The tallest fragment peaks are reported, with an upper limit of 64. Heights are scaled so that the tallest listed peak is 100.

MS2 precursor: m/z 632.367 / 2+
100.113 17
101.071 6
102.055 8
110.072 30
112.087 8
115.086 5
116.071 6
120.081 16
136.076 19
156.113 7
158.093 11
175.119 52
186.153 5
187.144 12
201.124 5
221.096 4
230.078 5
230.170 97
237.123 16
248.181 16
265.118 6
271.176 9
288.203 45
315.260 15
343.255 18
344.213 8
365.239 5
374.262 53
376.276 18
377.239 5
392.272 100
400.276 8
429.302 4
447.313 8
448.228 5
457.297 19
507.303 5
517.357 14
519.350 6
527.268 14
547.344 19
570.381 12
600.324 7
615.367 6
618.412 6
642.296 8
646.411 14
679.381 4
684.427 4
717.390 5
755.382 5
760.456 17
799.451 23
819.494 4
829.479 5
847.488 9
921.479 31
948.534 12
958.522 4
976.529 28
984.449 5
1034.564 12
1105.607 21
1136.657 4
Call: (+229.16)-IGFVNSELR, 99%
Elemental formula: C54[13C]4H95N14[15N]O16 | Share of listed intensity explained: 45% | Backbone bonds with an ion: 8 of 8 | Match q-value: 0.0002 | Measured neutral mass: 1262.719 Da
Fragment ions:
100.113 17 ?
101.071 6 ?
102.055 8 imm. E
110.072 30 ?
112.087 8 imm. R-NH3
115.086 5 ?
116.071 6 ?
120.081 16 imm. F
136.076 19 ?
156.113 7 ?
158.093 11 y1-NH3+
175.119 52 y1+
186.153 5 ?
187.144 12 ?
201.124 5 ?
221.096 4 ?
230.078 5 ?
230.170 97 tag ion
237.123 16 ?
248.181 16 ?
265.118 6 ?
271.176 9 y2-NH3+
288.203 45 y2+
315.260 15 a1+
343.255 18 b1+
344.213 8 ?
365.239 5 ?
374.262 53 ?
376.276 18 ?
377.239 5 ?
392.272 100 ?
400.276 8 b2+
429.302 4 ?
447.313 8 ?
448.228 5 ?
457.297 19 ?
507.303 5 ?
517.357 14 ?
519.350 6 a3+
527.268 14 ?
547.344 19 b3+
570.381 12 ?
600.324 7 ?
615.367 6 ?
618.412 6 ?
642.296 8 ?
646.411 14 b4+
679.381 4 ?
684.427 4 ?
717.390 5 y6+
755.382 5 ?
760.456 17 b5+
799.451 23 ?
819.494 4 a6+
829.479 5 b6-H2O+
847.488 9 b6+
921.479 31 y8+
948.534 12 a7+
958.522 4 b7-H2O+
976.529 28 b7+
984.449 5 ?
1034.564 12 ?
1105.607 21 ?
1136.657 4 ?

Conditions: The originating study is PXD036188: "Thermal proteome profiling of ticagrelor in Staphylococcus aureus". organism=Staphylococcus aureus. Digestion was done with trypsin. Instrument = Q Exactive.